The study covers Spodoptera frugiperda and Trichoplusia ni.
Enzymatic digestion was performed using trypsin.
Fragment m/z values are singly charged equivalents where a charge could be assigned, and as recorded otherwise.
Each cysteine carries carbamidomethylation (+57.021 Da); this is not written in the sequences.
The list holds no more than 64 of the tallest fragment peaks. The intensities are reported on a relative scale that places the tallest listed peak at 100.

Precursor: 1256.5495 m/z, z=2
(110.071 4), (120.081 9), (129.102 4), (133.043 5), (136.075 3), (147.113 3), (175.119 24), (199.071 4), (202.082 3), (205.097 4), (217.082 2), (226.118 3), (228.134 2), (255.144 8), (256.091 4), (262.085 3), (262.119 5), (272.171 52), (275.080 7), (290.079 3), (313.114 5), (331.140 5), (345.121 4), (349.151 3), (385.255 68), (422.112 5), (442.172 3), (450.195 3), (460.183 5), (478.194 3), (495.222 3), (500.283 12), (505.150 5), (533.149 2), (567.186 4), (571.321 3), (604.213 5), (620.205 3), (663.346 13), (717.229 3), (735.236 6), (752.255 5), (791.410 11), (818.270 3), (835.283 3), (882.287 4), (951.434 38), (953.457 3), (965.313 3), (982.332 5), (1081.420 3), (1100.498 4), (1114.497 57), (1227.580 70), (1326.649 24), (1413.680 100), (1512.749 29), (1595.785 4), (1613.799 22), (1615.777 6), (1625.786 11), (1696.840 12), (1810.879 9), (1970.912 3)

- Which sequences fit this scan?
  FGGSECNM[Oxidation]TVSVLYCQYDLPR
Match confidence: 99%
Lower-ranked matches: -

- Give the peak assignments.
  {"Imm-F": 120.081, "Imm-C(cam)": 133.043, "Imm-Y": 136.075, "y1": 175.119, "int SE-H2O": 199.071, "int GGS": 202.082, "b2": 205.097, "int SE": 217.082, "y2-NH3": 255.144, "int NM[Oxidation]": 262.085, "b3": 262.119, "y2": 272.171, "int CN": 275.080, "int EC": 290.079, "b4-H2O": 331.140, "b4": 349.151, "y3": 385.255, "int CNM[Oxidation]": 422.112, "a5": 450.195, "b5-H2O": 460.183, "b5": 478.194, "y4": 500.283, "int CQYD": 567.186, "y5": 663.346, "b7-NH3": 735.236, "y6": 791.410, "y7": 951.434, "b9-H2O": 982.332, "y8": 1114.497, "y9": 1227.580, "y10": 1326.649, "y11": 1413.680, "y12": 1512.749, "y13-H2O": 1595.785, "y13": 1613.799, "y14-CH4SO": 1696.840, "y15-CH4SO": 1810.879, "y16-CH4SO": 1970.912}

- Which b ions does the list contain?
  b2, b3, b4 and b5.

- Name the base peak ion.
  Ion: y11. m/z: 1413.680. Corresponds to the last 11 residues (SVLYCQYDLPR), charge 1+.

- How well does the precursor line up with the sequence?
  Since the calculated m/z is 1256.5507, the error works out to -1.0 ppm.